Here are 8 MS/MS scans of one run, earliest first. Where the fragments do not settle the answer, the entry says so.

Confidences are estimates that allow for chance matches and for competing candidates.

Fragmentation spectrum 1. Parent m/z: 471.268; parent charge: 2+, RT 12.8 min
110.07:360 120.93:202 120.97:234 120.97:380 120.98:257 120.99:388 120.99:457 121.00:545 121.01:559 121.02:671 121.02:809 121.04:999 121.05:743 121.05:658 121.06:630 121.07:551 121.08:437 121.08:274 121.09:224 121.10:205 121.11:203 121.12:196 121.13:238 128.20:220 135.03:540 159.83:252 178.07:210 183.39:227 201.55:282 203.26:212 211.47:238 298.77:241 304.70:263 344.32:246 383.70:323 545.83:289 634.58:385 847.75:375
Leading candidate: no reliable match

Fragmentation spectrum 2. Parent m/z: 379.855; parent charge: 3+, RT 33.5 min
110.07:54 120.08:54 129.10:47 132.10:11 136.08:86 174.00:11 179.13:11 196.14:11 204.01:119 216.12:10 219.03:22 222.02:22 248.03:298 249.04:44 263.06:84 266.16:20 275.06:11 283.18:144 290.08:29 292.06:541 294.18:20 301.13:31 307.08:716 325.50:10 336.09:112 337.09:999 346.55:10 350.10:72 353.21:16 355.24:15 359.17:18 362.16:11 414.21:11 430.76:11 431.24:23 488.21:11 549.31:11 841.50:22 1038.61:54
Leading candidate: no reliable match

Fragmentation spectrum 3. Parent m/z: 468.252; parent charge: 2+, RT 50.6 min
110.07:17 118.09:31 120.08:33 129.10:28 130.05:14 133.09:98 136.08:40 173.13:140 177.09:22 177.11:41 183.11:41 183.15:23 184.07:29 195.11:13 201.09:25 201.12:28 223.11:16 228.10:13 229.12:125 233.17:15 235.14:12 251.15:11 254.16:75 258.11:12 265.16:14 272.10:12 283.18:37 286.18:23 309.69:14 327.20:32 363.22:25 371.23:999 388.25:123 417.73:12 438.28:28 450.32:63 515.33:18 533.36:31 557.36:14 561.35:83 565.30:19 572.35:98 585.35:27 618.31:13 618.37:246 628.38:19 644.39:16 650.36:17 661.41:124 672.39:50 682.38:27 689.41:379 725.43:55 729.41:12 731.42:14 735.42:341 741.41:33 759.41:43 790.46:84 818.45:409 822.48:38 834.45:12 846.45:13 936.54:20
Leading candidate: RPALFSSSA
Est. probability: 0.90
Mods: none; Formula: C41H66N12O13; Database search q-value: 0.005; Protein match: General transcription factor 3C polypeptide 5 (GTF3C5, Q9Y5Q8); Organism: Homo sapiens
Identified fragments: a8 = 818.45; b2 = 254.16; b6 = 672.39; b7 = 759.41; Imm-F = 120.08; b7-H2O = 741.41; b4 = 438.28; b5 = 585.35; y2 = 177.09; a6 = 644.39; a7 = 731.42; a5 = 557.36; b8 = 846.45

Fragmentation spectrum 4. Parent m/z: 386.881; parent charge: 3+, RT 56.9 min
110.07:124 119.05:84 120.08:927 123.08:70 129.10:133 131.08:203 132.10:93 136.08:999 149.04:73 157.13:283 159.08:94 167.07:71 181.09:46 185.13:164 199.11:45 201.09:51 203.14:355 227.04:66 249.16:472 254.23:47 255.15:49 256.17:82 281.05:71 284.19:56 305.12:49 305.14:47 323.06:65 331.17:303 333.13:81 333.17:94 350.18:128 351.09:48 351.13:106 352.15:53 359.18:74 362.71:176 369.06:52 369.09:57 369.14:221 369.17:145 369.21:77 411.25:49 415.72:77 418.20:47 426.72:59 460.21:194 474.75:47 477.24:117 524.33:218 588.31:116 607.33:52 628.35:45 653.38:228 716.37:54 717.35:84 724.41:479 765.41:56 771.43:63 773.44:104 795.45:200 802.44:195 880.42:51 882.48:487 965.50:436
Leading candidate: YISAAELRHV
Est. probability: 0.99
Mods: none; Formula: C52H83N15O15; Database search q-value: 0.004; Protein match: Calmodulin-1 (CALM1, P0DP23); Organism: Homo sapiens
Identified fragments: Imm-Y = 136.08; y8 = 882.48; y6 = 724.41; a2 = 249.16; y5 = 653.38; y4 = 524.33; y7 = 795.45; y6 2+ = 362.71; Imm-H = 110.07; y2 = 255.15; y3 = 411.25

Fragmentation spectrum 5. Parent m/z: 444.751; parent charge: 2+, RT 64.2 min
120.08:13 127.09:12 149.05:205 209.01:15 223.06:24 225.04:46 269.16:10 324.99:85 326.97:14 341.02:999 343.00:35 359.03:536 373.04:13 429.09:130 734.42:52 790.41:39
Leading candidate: GPPPTGLHL
Est. probability: 0.45
Identified fragments: y7 = 734.42; a2 = 127.09; y2 = 269.16

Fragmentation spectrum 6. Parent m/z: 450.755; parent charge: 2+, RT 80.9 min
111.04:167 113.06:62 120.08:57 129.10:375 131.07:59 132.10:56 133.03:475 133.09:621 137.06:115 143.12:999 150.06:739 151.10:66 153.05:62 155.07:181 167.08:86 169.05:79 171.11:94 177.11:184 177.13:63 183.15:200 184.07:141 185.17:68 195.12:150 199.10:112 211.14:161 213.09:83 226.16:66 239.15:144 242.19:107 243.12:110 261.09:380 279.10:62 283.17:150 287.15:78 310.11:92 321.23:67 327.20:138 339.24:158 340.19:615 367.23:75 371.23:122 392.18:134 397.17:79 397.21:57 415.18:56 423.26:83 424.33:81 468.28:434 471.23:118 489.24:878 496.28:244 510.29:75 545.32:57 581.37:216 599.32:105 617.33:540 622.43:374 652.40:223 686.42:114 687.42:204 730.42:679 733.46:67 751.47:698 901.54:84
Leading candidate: unassigned

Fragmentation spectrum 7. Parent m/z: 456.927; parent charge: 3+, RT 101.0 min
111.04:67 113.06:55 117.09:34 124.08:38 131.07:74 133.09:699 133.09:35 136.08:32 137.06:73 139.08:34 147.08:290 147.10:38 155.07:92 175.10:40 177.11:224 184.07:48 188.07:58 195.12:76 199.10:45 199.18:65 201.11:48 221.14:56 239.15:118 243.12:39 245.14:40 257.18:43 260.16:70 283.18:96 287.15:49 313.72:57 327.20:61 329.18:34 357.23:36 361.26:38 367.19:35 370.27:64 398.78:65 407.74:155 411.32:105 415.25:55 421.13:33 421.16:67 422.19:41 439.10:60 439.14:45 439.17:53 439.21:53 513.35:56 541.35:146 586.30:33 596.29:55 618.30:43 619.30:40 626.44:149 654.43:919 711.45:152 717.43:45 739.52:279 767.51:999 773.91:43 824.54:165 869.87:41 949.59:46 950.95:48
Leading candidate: not identified

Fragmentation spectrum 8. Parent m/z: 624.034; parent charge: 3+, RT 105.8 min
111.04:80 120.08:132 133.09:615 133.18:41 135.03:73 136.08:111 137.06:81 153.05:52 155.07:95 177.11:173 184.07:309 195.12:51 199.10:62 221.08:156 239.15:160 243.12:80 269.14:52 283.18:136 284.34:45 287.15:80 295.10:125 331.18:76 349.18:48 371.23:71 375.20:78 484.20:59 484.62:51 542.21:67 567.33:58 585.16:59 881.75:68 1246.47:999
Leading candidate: none found

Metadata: Derived from Homo sapiens. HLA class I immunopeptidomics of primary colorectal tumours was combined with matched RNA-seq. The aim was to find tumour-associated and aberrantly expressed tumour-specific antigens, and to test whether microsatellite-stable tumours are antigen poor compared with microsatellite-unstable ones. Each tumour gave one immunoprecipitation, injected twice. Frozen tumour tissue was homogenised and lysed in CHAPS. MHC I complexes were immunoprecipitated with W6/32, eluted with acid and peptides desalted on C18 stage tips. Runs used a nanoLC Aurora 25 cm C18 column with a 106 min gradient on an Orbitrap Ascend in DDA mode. Experimental condition: material: primary tumor tissue (colon); clinical group: colorectal adenocarcinoma; extract: HLA class I peptides (W6/32 immunoprecipitation). Sample preparation did not include digestion with a protease. The peptides were measured on Orbitrap Ascend.